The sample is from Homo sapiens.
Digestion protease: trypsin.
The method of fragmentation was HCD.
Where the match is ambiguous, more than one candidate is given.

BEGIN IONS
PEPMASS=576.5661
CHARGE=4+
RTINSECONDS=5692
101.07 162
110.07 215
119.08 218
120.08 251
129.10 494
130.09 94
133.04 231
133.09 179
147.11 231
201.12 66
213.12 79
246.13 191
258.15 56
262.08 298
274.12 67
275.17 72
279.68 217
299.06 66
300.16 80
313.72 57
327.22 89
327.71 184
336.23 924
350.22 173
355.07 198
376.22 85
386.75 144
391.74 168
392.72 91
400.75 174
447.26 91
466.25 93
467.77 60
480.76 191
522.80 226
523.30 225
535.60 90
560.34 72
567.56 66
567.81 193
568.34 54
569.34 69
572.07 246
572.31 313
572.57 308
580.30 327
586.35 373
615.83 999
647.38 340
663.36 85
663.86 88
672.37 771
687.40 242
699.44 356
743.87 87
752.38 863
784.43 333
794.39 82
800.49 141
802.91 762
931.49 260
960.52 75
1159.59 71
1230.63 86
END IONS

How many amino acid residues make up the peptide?
20 amino acid residues.

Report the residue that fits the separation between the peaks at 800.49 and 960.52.
The distance between the peaks is 160.03, which fits the residue mass of cysteine (C) with carbamidomethylation, 160.03.

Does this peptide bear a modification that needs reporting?
Modified: yes (carbamidomethylation on C8).

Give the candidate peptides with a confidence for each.
KKESLLTC(+57.02)LADLFHSIATQK (0.99)

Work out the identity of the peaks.
101.07 -> immonium Q, 110.07 -> immonium H, 120.08 -> immonium F, 129.10 -> b2++, 130.09 -> y1-NH3, 133.04 -> immonium C(cam), 147.11 -> y1, 201.12 -> int SL, 246.13 -> int C(+57.02)L-CO, 258.15 -> y2-NH3, 262.08 -> int TC(+57.02), 274.12 -> int C(+57.02)L, 275.17 -> y2, 300.16 -> int LAD, 350.22 -> b6++, 376.22 -> y3, 391.74 -> b7-H2O++, 392.72 -> y7++, 400.75 -> b7++, 447.26 -> y4, 466.25 -> y8++, 480.76 -> b8++, 522.80 -> y9++, 535.60 -> y14+++, 560.34 -> y5, 568.34 -> b5-H2O, 572.07 -> parent-H2O++++, 572.31 -> parent-NH3++++, 572.57 -> parent-NH3++++ iso1, 580.30 -> y10++, 586.35 -> b5, 615.83 -> y11++, 647.38 -> y6, 663.36 -> y12-H2O++, 663.86 -> y12-NH3++, 672.37 -> y12++, 699.44 -> b6, 743.87 -> y13-NH3++, 752.38 -> y13++, 784.43 -> y7, 794.39 -> y14-NH3++, 800.49 -> b7, 802.91 -> y14++, 931.49 -> y8, 960.52 -> b8, 1159.59 -> y10, 1230.63 -> y11

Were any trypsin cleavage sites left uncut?
The peptide has 2, after K1 and K2.